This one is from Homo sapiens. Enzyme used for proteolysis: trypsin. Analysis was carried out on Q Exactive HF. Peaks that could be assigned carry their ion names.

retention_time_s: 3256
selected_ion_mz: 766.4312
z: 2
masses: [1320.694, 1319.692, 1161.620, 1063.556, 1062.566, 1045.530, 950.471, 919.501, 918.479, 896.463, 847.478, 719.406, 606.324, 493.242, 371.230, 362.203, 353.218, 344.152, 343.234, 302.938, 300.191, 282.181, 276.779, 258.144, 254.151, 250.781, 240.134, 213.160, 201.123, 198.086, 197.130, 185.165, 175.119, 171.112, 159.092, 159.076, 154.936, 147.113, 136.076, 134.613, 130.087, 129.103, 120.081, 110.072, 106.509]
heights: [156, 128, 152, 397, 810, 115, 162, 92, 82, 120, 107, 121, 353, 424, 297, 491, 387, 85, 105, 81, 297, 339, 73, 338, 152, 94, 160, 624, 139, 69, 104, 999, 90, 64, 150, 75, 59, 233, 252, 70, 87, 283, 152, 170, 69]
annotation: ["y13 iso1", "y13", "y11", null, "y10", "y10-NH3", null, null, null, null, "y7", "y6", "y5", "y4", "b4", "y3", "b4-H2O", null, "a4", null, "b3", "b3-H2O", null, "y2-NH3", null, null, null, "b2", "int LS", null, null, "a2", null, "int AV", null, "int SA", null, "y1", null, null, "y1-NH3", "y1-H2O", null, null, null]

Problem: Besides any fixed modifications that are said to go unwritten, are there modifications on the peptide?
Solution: No, none to report.

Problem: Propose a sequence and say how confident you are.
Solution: VLSAVGSAQLLMSQK
Certainty: 99%

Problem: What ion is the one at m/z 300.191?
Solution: The m/z 300.191 peak is b3, meaning the first 3 residues (VLS), charge 1+.

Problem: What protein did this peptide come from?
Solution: Disks large-associated protein 4 (DLGAP4, Q9Y2H0), residues 842 to 856.

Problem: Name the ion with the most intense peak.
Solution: m/z 185.165 corresponds to a2, i.e. the first 2 residues (VL), charge 1+, minus CO.